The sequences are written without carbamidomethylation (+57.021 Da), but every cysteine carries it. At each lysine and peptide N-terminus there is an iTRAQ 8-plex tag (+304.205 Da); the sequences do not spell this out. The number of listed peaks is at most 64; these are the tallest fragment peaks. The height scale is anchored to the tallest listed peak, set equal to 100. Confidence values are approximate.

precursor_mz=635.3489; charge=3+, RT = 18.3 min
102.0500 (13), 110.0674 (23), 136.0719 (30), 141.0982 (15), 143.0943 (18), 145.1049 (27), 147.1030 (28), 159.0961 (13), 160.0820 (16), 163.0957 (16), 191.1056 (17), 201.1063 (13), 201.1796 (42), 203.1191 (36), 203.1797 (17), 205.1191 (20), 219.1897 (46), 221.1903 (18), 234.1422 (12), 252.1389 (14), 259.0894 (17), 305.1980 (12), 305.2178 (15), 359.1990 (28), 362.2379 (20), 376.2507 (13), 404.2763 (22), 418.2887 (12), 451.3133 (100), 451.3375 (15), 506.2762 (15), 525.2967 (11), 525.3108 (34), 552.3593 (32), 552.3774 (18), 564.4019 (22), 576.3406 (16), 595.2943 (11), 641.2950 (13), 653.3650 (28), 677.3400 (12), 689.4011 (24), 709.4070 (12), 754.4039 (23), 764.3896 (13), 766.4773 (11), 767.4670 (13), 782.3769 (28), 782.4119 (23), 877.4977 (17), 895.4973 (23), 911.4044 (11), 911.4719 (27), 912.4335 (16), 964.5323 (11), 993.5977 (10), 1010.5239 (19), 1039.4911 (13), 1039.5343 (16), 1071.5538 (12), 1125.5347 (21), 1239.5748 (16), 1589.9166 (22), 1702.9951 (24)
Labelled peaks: 451.3133 -> y1 +K, 552.3593 -> y2 +T, 993.5977 -> y6, 362.2379 -> b1 +G, 525.2967 -> b2 +Y, 653.3650 -> b3 +Q, 782.4119 -> b4 +E, 1010.5239 -> b6 +EV, 1125.5347 -> b7 +D, 1239.5748 -> b8 +N, 877.4977 -> y5-NH3, 764.3896 -> b4-H2O, 754.4039 -> a4
Assignment: GYQEEVDNLTK
Est. probability: 99%
Modifications: only the fixed ones; Calculated monoisotopic mass: 1903.0148 Da; Cleavages seen: 10 of 10; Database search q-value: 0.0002; Neutral mass: 1903.025 Da; Order taken from the database: none

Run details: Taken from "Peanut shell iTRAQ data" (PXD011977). Taxonomy: Arachis hypogaea. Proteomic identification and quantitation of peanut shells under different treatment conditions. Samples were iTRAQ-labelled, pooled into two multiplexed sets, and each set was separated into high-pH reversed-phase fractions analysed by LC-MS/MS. Digestion enzyme: trypsin. Acquisition was done on TripleTOF 5600.